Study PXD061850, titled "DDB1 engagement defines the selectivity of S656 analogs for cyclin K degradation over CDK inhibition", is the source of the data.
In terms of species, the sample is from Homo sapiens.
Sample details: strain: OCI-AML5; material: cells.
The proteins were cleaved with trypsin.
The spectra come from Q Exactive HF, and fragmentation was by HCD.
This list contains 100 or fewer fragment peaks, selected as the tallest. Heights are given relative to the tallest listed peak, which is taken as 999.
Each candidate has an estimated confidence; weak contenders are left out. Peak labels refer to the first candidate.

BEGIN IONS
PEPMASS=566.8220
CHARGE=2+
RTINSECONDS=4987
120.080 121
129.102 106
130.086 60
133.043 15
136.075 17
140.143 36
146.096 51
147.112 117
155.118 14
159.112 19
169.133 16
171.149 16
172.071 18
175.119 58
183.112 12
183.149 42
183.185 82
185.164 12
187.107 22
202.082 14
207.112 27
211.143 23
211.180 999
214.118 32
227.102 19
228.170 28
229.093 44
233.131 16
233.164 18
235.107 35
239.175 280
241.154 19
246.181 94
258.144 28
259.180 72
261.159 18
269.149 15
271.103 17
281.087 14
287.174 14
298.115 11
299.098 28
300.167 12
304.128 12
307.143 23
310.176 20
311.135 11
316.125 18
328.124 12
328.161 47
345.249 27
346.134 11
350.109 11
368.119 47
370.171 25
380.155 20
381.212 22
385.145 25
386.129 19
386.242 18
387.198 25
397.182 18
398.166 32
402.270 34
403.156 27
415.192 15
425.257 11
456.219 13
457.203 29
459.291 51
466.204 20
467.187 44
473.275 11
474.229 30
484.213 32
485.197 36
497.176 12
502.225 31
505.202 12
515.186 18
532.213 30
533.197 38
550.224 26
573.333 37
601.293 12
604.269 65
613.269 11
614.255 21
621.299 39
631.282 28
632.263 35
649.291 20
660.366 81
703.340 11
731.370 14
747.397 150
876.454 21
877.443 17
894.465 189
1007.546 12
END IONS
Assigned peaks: y1 (147.11); y2 (246.18); y3 (345.25); y4 (402.27); y5 (459.29); y6 (573.33); y7 (660.37); y8 (747.40); y9 (894.47); y10 (1007.55); b2 (239.18); b3 (386.24); b4 (473.28); b7 (731.37); y1-H2O (129.10); y1-NH3 (130.09); y2-H2O (228.17); y9-H2O (876.45); y9-NH3 (877.44); a2 (211.18); internal-NG (172.07); internal-SN (202.08); internal-FS-CO (207.11); internal-GGV (214.12); internal-NGG (229.09); internal-LF-CO (233.16); internal-FS (235.11); internal-LF (261.16); internal-SNGG (316.13); internal-NGGV (328.16); internal-SSNG (346.13); immonium F (120.08)
Best candidate: (+26.02)-VLFSSNGGVVK
P(correct): 80%